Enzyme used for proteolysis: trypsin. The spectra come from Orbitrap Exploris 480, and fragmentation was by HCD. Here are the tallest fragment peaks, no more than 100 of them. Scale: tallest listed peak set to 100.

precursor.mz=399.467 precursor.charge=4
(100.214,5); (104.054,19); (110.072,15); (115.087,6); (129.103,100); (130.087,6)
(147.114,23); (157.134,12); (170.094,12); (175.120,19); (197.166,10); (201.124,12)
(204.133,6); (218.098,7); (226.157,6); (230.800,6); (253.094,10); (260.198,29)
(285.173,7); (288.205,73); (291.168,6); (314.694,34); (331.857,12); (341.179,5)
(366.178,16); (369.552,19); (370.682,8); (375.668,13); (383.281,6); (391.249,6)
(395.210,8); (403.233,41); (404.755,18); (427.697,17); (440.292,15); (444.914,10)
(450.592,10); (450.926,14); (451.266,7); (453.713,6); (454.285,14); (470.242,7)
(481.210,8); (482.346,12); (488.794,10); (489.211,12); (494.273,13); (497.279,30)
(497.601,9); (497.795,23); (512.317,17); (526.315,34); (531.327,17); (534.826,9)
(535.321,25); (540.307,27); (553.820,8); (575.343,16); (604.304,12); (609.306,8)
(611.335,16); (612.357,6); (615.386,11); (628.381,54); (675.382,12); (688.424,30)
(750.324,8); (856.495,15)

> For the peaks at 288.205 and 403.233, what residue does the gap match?
Measured gap 115.028 versus residue mass 115.027: a match to aspartate (D).

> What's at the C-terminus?
It is arginine (R).

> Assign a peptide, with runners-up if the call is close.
{"NMKDIHDIPKDLR": "near certain"}

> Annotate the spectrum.
mz,ion
104.05,immonium M
110.07,immonium H
175.12,y1
218.10,a2
226.16,int. PK
253.09,int. HD
288.21,y2
314.69,y5²⁺
331.86,y8³⁺
366.18,int. DIH
369.55,y9³⁺
395.21,precursor-NH3⁴⁺
403.23,y3
427.70,b7²⁺
450.59,y11³⁺
450.93,y11³⁺ M+1
481.21,int. DIHD
489.21,b4
494.27,y12³⁺
497.28,y8²⁺
531.33,y4
553.82,y9²⁺
611.34,y10²⁺
628.38,y5
675.38,y11²⁺
856.50,y7

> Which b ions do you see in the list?
b4 and b7.